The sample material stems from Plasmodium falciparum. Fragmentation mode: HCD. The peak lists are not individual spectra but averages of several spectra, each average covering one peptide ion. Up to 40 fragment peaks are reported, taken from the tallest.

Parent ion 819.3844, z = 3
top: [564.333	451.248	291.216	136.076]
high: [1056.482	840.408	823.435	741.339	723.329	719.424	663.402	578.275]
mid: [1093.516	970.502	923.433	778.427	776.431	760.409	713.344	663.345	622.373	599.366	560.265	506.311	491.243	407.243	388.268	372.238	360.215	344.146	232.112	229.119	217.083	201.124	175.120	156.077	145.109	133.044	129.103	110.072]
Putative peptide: [iTRAQ4plex]-MTNSYVTDLDDSFC[Carbamidomethyl]VLC[Carbamidomethyl]K[iTRAQ4plex]
Confidence in the match: 0.99
Could also be: none close
Formula: C99[13C]6H166N24[15N]2O35S3
Theoretical neutral mass: 2455.1313 Da
Cleavages seen: 11 of 17
Stretches of unproven order: M1-N3, T7-D8, L9-S12
Fragment ions: 133.044 imm C(cam), 136.076 imm Y, 145.109 whole tag, 201.124 int. VT, 217.083 int. TD, 229.119 int. DL, 291.216 y1+, 344.146 int. DLD, 451.248 y2+, 491.243 b3+, 560.265 b4-H2O+, 564.333 y3+, 578.275 b4+, 663.402 y4+, 713.344 a5+, 723.329 b5-H2O+, 741.339 b5+, 823.435 y5+, 840.408 b6+, 970.502 y6+, 1056.482 b8+